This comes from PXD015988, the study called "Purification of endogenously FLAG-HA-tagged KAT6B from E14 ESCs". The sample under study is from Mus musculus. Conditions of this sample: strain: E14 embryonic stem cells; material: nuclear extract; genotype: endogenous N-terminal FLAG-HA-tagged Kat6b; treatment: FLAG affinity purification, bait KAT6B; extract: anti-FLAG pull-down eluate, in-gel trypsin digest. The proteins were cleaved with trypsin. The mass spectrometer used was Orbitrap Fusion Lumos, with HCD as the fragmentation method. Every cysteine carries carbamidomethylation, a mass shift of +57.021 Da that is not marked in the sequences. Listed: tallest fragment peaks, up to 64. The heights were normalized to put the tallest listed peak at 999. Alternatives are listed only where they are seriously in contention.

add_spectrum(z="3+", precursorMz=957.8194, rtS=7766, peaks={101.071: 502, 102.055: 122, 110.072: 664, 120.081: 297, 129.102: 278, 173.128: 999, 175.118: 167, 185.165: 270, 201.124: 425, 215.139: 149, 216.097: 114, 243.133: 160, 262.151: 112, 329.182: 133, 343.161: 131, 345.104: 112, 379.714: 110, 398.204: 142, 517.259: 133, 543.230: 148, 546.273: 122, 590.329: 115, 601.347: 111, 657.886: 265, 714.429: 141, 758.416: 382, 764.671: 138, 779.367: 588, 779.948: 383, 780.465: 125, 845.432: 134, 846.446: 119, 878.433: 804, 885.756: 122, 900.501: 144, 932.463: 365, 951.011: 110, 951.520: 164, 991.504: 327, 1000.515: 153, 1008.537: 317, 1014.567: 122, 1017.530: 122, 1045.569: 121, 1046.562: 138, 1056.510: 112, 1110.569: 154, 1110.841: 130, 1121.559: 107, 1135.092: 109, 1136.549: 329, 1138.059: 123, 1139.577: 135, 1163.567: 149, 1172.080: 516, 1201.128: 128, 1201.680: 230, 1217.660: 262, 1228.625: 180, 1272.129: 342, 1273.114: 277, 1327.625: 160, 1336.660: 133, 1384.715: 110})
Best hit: TVQSLACLEEADHTVGFILQLSHFR
Match confidence: 0.90
Chemical formula: C127H199N35O39S; Precursor mass error: -0.7 ppm; Backbone bonds with an ion: 9 of 24; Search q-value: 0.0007; Protein match: Nucleoporin NUP188 (Nup188, Q6ZQH8)
Annotation: Q immonium at 101.071, E immonium at 102.055, H immonium at 110.072, F immonium at 120.081, a2 at 173.128, y1 at 175.118, b2 at 201.124, b3 at 329.182, b4-H2O at 398.204, y4 at 546.273, y7 at 900.501, y17-NH3²⁺ at 991.504, y19²⁺ at 1136.549, y20-NH3²⁺ at 1163.567, y20²⁺ at 1172.080, y10 at 1217.660, y21²⁺ at 1228.625, y22²⁺ at 1272.129